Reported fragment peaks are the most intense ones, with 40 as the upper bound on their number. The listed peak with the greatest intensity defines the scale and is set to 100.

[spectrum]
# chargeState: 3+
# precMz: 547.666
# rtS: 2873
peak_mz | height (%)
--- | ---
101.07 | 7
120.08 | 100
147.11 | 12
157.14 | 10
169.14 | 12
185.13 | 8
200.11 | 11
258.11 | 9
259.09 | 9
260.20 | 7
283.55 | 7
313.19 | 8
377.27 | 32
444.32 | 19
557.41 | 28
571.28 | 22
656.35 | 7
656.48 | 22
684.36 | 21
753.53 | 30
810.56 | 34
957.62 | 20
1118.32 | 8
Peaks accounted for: 147.11 (y1 +K) | 260.20 (y2 +I) | 444.32 (y4 +AL) | 557.41 (y5 +L) | 656.48 (y6 +V) | 753.53 (y7 +P) | 377.27 (y7++) | 810.56 (y8 +G) | 957.62 (y9 +F) | 185.13 (b2 +IA) | 313.19 (b3 +Q) | 571.28 (b5 +EE) | 684.36 (b6 +I) | 157.14 (a2) | 200.11 (internal AQ) | 258.11 (internal QE) | 259.09 (internal EE) | 101.07 (Imm-Q) | 120.08 (Imm-F)
Peptide candidates: {"IAQEEIFGPVLALIK": 0.99}
Modifications: none | Elemental formula: C78H129N17O21 | Monoisotopic mass: 1639.9549 Da | Intensity explained: 92% | Cleavages seen: 11 of 14 | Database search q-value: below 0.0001 | Protein match: L-glutamate gamma-semialdehyde dehydrogenase (DEACI_1914, A0A8S0X513) | Location: 411-425

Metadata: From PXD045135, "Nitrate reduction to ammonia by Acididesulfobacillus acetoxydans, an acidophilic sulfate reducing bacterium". This sample is of Acididesulfobacillus acetoxydans origin. Sample conditions: strain: DSM 29876; material: cells; medium: anoxic basal medium with glycerol and yeast extract; time: mid-exponential phase; treatment: nitrate as electron acceptor (20 mM nitrate). The protease here was trypsin. Spectra were acquired by HCD fragmentation; the instrument was Orbitrap Exploris 480.